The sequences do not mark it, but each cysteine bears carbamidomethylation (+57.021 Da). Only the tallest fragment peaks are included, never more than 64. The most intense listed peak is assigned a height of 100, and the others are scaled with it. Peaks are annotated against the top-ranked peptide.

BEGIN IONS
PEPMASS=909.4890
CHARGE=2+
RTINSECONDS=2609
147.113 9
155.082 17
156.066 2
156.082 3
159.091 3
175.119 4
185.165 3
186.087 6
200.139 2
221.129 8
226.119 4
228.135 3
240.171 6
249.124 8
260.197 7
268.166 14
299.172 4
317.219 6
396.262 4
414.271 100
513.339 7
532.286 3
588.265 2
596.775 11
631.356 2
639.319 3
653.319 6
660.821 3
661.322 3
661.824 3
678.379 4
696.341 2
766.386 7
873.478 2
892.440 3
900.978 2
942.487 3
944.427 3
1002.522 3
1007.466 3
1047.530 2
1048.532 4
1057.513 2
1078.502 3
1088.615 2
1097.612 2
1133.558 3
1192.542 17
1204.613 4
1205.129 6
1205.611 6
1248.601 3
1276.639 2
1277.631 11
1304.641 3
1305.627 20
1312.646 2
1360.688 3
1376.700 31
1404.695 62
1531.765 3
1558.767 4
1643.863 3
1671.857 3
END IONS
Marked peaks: 147.113: y1 +K | 260.197: y2 +I | 317.219: y3 +G | 414.271: y4 +P | 513.339: y5 +V | 678.379: y12^2 | 249.124: b2 +TF | 892.440: b7 | 1007.466: b8 +D | 1078.502: b9 +A | 1192.542: b10 +N | 596.775: b10^2 | 1305.627: b11 +I | 653.319: b11^2 | 1404.695: b12 +V | 1558.767: b14 +PG | 1671.857: b15 +I | 396.262: y4-H2O | 588.265: b10-NH3^2 | 221.129: a2 | 1277.631: a11 | 1376.700: a12 | 1643.863: a15 | 900.978: precursor-NH3^2 | 155.082: internal-PG | 186.087: internal-AN | 200.139: internal-NI-CO | 228.135: internal-NI | 268.166: internal-PGI | 299.172: internal-ANI
Shortlist:
- TFVDCLRDANIVPGIK, probability 0.99
Modified residues: only the fixed ones; Calculated monoisotopic mass: 1816.9506 Da; Precursor neutral mass: 1816.963 Da

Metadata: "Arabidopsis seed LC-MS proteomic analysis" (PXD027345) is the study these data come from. This sample is of Arabidopsis thaliana origin. The sample: strain: Columbia-0; material: germinating seeds; genotype: wild type; extract: total protein, chloroform/methanol precipitation, tryptic digest. The sample was digested using trypsin. The instrument was Q Exactive HF, and the fragmentation method was HCD.